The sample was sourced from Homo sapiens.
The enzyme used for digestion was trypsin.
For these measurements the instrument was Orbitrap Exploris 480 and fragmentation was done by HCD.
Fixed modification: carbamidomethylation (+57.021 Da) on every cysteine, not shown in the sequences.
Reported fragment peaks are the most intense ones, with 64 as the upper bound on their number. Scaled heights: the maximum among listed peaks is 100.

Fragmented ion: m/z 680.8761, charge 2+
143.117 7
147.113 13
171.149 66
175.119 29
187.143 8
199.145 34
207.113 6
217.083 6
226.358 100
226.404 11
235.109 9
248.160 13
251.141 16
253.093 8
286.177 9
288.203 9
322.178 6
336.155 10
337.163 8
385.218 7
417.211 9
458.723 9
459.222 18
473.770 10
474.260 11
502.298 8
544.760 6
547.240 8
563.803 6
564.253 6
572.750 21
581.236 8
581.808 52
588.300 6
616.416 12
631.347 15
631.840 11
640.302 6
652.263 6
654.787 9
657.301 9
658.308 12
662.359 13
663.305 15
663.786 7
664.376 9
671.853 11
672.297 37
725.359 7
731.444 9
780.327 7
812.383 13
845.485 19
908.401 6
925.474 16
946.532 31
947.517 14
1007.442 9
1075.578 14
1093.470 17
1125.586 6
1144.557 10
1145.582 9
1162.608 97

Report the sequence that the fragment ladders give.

Precursor m/z 680.8761, charge 2+, neutral mass 1359.738 Da.

Here is the y series, read from the C-terminus and starting from water plus a proton (19.018):
y1 175.119: +156.101 = R
y2 288.203: +113.084 = L/I
y? 616.416: +328.213 = unidentified residues
y? 731.444: +115.028 = D
y? 845.485: +114.041 = N
y? 946.532: +101.047 = T
y? 1075.578: +129.046 = E
y? 1162.608: +87.030 = S
From the end of the y ladder to the whole peptide (MH+): 198.14 = maybe V + V

Series: b; read from: N-terminus; start: a proton (1.007):
b2 199.145: +198.138 = maybe V + V
b3 286.177: +87.032 = S

These steps get as far as [198.138 Da]SETND[328.213 Da]LR, leaving the gaps open. L = Leu or Ile.

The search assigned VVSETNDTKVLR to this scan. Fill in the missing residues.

- VV: calculated 198.137, observed 198.138
- TKV: calculated 328.211, observed 328.213
Total: 1359.736 Da calculated, 1359.738 Da from the precursor.

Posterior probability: 99%
Peaks accounted for:
  1162.608 y(10)
  171.149 a(2)
  581.808 y(10)++
  199.145 b(2)
  946.532 y(8)
  175.119 y(1)
  845.485 y(7)
  459.222 internal NDTK
  631.347 y(11)++
  1075.578 y(9)
  616.416 y(5)
  473.770 y(8)++
  1145.582 y(10)-NH3
  731.444 y(6)
  286.177 b(3)
  288.203 y(2)
  217.083 internal SE